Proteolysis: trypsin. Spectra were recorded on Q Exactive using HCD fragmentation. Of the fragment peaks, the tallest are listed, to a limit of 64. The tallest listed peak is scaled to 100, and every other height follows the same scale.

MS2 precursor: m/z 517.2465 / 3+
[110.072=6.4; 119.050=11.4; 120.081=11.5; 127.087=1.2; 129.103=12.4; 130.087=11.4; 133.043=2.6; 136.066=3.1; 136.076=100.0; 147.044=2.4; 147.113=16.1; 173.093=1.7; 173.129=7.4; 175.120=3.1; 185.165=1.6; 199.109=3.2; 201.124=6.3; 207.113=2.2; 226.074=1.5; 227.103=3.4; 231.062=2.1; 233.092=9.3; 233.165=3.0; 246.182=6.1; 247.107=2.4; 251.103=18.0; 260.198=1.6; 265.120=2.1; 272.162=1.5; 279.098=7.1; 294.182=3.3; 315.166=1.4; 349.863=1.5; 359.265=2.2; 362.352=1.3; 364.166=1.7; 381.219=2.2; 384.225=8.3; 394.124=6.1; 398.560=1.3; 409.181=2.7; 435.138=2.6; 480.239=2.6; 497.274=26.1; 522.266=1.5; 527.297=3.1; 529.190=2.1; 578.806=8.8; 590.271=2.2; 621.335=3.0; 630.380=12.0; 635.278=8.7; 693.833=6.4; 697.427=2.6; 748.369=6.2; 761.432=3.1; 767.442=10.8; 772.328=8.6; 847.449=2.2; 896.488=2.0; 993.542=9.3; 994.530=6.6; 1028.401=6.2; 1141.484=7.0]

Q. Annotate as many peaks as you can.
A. imm H at 110.072 | y1-H2O at 129.103 | y1-NH3 at 130.087 | imm Y at 136.076 | y1 at 147.113 | int. PE-CO at 199.109 | int. PE at 227.103 | int. DD at 231.062 | y2 at 246.182 | a2 at 251.103 | b2 at 279.098 | y3 at 359.265 | y7^2 at 384.225 | b3 at 394.124 | int. HGVD at 409.181 | y9^2 at 497.274 | y10^2 at 578.806 | y6 at 630.380 | int. PEHGVD at 635.278 | y12^2 at 693.833 | y7 at 767.442 | y8 at 896.488 | y9 at 993.542

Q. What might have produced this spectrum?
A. YDDYPEHGVDIVK
Posterior probability: 99%

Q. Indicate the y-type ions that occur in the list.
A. y1, y2, y3, y6, y7, y8, y9, y10 and y12.